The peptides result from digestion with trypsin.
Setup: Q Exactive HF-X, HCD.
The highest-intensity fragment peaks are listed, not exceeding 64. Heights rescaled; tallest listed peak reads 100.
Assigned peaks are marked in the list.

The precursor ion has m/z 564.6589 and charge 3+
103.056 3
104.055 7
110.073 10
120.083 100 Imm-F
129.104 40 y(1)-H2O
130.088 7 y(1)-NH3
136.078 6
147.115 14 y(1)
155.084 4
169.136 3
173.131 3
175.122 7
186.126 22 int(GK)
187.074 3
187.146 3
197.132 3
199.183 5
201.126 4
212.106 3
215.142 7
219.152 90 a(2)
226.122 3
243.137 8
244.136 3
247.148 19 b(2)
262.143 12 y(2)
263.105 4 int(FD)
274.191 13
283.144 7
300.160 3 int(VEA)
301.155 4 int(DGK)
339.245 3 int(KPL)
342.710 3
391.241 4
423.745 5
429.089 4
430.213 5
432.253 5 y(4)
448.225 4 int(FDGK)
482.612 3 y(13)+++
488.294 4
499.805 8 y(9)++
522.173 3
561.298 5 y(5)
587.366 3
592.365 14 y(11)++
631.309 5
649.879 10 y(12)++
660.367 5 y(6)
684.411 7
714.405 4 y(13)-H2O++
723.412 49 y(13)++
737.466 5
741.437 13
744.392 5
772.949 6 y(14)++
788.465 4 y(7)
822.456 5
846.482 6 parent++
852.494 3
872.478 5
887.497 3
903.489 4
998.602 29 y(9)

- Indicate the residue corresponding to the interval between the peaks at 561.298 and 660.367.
  A gap of 99.069 fits valine (V), residue mass 99.068.

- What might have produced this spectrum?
  1. FVFDGKPLKVEAVDK 99%